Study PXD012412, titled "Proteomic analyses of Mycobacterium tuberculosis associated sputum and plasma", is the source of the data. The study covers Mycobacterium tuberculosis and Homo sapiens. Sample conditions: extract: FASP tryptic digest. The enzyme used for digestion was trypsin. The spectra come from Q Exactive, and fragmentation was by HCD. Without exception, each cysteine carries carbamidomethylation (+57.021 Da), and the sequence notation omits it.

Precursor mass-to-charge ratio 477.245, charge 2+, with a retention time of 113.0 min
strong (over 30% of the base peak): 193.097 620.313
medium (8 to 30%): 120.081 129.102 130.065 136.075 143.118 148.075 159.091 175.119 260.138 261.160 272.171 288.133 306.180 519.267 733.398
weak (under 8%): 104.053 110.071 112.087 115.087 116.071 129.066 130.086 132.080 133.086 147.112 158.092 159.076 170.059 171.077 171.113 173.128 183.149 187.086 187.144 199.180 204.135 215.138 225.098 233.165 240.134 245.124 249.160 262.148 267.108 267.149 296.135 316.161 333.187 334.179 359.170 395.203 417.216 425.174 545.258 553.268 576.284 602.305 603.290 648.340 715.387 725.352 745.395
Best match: YGLTWKW
Match confidence: high
Modifications: none
Elemental formula: C49H64N10O10
Monoisotopic mass: 952.4807 Da
Explained intensity: 59%
Bonds covered: 4 of 6
Cleavage: one end was not made by the enzyme
Order not shown by the fragments: Y1-G2, K6-W7
Identified fragments:
193.097  a2
620.313  y4
306.180  a3
136.075  Imm-Y
159.091  Imm-W
733.398  y5
143.118  int GL-CO
519.267  y3
288.133  int TW
260.138  int TW-CO
333.187  y2
715.387  y5-H2O
316.161  b3-H2O
602.305  y4-H2O
187.086  y1-H2O
187.144  int LT-CO
603.290  b5-H2O
215.138  int LT
171.113  int GL